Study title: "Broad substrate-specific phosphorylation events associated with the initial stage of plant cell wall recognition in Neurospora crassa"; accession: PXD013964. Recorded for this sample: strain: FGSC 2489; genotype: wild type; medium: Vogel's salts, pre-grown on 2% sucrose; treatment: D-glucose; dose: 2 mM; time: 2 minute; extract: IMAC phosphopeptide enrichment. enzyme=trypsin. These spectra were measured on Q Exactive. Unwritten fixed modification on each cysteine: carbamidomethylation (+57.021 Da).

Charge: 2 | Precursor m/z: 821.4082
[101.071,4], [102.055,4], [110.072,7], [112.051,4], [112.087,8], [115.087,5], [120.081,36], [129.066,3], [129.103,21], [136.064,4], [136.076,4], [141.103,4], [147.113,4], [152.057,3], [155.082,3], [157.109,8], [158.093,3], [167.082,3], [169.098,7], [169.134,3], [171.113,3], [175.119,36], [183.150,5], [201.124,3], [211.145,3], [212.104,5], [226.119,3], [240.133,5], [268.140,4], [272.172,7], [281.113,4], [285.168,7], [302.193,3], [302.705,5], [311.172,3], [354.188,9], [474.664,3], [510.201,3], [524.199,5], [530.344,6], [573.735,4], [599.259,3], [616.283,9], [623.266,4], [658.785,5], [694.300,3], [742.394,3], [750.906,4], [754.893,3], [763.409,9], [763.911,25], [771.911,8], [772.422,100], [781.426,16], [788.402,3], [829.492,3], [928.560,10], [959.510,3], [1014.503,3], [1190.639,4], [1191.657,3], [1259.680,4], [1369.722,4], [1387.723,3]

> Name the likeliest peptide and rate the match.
{"RQS[Phospho]FDVVAEQVKR": "near certain"}

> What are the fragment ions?
101.071 = imm(Q), 102.055 = imm(E), 112.087 = imm(R-NH3), 120.081 = imm(F), 157.109 = y1-H2O, 158.093 = y1-NH3, 171.113 = internal-VA, 175.119 = y1, 268.140 = b2-NH3, 285.168 = b2, 354.188 = b3-H3PO4, 530.344 = y4, 616.283 = b5-H3PO4, 772.422 = prec-H3PO4 2+, 829.492 = y7, 928.560 = y8, 1014.503 = b9-H3PO4, 1259.680 = y11-H3PO4, 1369.722 = b12-H3PO4, 1387.723 = y12-H3PO4

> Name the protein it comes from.
Transmembrane protein UsgS (NCU02360, Q7S4W6), residues 10 to 22.

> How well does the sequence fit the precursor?
Referenced to the computed m/z of 821.4091, the error is -1.0 ppm.

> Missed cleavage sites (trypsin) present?
2 missed: after R1 and K12.

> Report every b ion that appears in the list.
b2.